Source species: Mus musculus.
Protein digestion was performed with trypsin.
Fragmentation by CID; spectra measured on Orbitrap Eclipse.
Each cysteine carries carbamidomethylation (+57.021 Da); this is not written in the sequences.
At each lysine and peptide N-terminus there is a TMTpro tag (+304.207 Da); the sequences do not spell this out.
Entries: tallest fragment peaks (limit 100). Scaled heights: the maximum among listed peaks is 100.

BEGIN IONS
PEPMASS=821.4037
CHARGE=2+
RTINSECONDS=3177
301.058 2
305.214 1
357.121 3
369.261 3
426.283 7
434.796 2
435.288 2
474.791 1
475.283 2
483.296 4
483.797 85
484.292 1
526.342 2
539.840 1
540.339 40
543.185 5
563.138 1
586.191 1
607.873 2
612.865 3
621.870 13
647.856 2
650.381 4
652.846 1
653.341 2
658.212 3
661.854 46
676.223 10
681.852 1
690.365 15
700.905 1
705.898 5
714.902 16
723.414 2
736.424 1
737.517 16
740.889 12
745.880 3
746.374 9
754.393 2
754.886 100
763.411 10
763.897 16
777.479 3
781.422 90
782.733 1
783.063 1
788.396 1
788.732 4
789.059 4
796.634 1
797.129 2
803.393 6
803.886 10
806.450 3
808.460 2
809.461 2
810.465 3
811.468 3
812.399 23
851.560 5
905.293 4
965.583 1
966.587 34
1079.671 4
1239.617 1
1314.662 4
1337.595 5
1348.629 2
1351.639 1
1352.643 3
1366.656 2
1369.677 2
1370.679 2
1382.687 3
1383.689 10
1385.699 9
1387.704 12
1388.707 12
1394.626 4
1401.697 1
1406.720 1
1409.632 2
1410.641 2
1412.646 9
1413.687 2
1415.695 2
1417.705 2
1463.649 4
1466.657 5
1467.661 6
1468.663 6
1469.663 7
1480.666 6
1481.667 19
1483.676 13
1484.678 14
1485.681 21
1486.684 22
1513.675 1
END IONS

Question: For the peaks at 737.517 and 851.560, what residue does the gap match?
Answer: The residue mass of asparagine (N) is 114.043, which matches the gap of 114.043.

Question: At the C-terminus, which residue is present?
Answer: Aspartate, symbol D.

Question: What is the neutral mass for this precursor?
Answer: 1640.793 Da, the result of (m/z minus 1.00728) times 2.

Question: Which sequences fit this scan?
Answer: KNDIY(ph)GED (99%)

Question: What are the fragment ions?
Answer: 563.138 = y4 | 676.223 = y5 | 905.293 = y7 | 737.517 = b1 | 851.560 = b2 | 966.587 = b3 | 1079.671 = b4 | 540.339 = b4++ | 661.854 = b5++ | 690.365 = b6++ | 754.886 = b7++ | 658.212 = y5-H2O | 652.846 = b5-H2O++ | 653.341 = b5-NH3++ | 681.852 = b6-NH3++ | 745.880 = b7-H2O++ | 746.374 = b7-NH3++ | 812.399 = prec-H2O++ | 543.185 = internal-IY(ph)GE | 586.191 = internal-NDIY(ph) | 305.214 = tag ion

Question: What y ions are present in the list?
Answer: y4, y5 and y7.